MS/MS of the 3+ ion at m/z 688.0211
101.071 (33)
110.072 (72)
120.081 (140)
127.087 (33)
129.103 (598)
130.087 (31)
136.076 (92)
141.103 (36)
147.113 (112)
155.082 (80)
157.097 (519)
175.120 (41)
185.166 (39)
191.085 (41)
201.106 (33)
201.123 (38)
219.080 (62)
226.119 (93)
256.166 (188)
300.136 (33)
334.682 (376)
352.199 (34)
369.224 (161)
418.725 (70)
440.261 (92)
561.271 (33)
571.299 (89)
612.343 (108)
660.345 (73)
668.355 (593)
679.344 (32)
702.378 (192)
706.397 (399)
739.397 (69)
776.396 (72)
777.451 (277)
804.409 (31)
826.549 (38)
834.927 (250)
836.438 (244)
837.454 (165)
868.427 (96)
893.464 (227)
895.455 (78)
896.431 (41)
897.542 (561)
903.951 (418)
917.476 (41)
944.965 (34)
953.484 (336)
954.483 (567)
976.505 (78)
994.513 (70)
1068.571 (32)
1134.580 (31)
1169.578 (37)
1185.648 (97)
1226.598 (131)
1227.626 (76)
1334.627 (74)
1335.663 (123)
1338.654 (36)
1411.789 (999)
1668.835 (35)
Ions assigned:
m/z 175.120: y1 +R
m/z 369.224: y3 +PP
m/z 440.261: y4 +A
m/z 571.299: y5 +M
m/z 668.355: y6 +P
m/z 334.682: y6²⁺
m/z 739.397: y7 +A
m/z 836.438: y8 +P
m/z 418.725: y8²⁺
m/z 893.464: y9 +G
m/z 994.513: y10 +T
m/z 868.427: y17²⁺
m/z 903.951: y18²⁺ +A
m/z 953.484: y19²⁺ +V
m/z 157.097: b1 +[+43.0058]-I
m/z 256.166: b2 +V
m/z 612.343: b5 +AER
m/z 1169.578: b11
m/z 1226.598: b12 +G
m/z 352.199: y3-NH3
m/z 976.505: y10-H2O
m/z 1335.663: y14-H2O
m/z 944.965: y19-NH3²⁺
m/z 129.103: a1
m/z 127.087: int(PG-CO)
m/z 155.082: int(PG)
m/z 226.119: int(GPA)
m/z 300.136: int(APM)
Candidate peptides:
* [+43.0058]-IVAERPGTNSTGPAPMAPPR (prob. 99%)
Chemical formula: C87H144N28O28S; Calculated mass: 2061.0426 Da; Error: -0.5 ppm; Matched intensity: 50%; Residues whose order the peaks leave open: E4-R5, P6-S10

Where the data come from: The sample comes from Homo sapiens. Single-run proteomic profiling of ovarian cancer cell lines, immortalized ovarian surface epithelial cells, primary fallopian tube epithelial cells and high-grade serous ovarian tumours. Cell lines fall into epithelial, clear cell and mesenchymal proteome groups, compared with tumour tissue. Experimental condition: material: cell line; strain: TOV112DR. Protease used: trypsin. The experiment used HCD for fragmentation.